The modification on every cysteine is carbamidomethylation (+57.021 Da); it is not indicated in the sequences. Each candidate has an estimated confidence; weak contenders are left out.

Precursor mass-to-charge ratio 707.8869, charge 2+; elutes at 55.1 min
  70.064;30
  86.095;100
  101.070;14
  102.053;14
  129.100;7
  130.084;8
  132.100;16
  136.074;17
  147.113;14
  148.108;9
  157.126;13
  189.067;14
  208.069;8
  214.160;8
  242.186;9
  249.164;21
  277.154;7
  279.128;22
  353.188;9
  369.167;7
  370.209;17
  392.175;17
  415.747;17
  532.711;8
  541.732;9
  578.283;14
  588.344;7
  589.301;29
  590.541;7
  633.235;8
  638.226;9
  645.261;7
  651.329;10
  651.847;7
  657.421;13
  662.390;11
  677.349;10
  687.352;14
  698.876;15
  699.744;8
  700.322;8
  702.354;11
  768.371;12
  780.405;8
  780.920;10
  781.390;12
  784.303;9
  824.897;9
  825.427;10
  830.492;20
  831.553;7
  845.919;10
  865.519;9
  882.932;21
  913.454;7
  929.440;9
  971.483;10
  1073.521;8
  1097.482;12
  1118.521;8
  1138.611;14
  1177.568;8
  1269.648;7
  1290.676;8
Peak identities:
- 86.095: imm. L/I
- 129.100: y1-H2O
- 130.084: y1-NH3
- 136.074: imm. Y
- 147.113: y1
- 242.186: y2-H2O
- 249.164: a2
- 277.154: b2
- 392.175: b3
- 578.283: b11(2+)
- 651.329: y12(2+)
- 657.421: y6
- 698.876: precursor-H2O(2+)
- 865.519: y8
- 1138.611: y11
Match: IYDASHAVLNALK (0.99)
Modifications: none | Calculated monoisotopic mass: 1413.7616 Da | Precursor error: -1.7 ppm | From protein: glucan endo-1,3-beta-D-glucosidase (V5XWU1) | Residues the ladder does not order: A4-S5, H6-A7, V8-A11

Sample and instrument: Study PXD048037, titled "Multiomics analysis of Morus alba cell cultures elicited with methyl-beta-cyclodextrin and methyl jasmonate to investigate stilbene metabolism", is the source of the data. Derived from Morus alba. Conditions of this sample: material: suspension culture cells; extract: total protein, phenol extraction, tryptic digest. The protease here was trypsin. Acquisition: CID on 6550 iFunnel Q-TOF LC/MS.